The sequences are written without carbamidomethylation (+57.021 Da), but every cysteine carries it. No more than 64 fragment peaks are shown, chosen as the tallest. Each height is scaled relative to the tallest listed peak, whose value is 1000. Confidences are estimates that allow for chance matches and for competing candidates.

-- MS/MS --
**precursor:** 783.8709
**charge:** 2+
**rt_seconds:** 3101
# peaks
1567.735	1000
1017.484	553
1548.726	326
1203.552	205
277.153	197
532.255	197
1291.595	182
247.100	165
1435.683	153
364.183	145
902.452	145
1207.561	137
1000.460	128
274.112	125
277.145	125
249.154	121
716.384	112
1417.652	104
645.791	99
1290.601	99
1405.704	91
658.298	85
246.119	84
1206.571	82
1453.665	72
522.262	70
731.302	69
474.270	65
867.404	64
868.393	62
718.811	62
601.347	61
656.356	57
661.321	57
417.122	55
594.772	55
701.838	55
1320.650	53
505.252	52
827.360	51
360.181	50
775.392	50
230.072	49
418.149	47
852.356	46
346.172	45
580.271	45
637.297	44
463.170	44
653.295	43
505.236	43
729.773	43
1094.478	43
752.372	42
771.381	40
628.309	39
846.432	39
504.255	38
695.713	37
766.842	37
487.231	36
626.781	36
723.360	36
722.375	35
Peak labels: y2-NH3 at 230.07, y2 at 247.10, a2 at 249.15, b2 at 277.15, b3-H2O at 346.17, y3 at 360.18, b3 at 364.18, int N[+0.9840]GED at 417.12, b4-H2O at 532.26, y11-NH3(2+) at 637.30, y11(2+) at 645.79, y6 at 716.38, y12-NH3(2+) at 718.81, y8 at 902.45, y9-NH3 at 1000.46, y9 at 1017.48, b9 at 1094.48, y10 at 1203.55, b10 at 1207.56, y11 at 1290.60, b11 at 1320.65, b12-NH3 at 1417.65, y12 at 1453.67
Interpretation: LYSWN[+0.9840]GEDKLINN (confidence 0.99)
Formula: C70H103N17O24 | Calculated mass: 1565.7362 Da | Mass error: -5.7 ppm | Matched intensity: 43% | Bonds covered: 9 of 12 | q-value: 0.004 | Observed mass: 1565.727 Da | Stretches of unproven order: G6-E7, D8-K9

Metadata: Proteins were proteolysed with trypsin.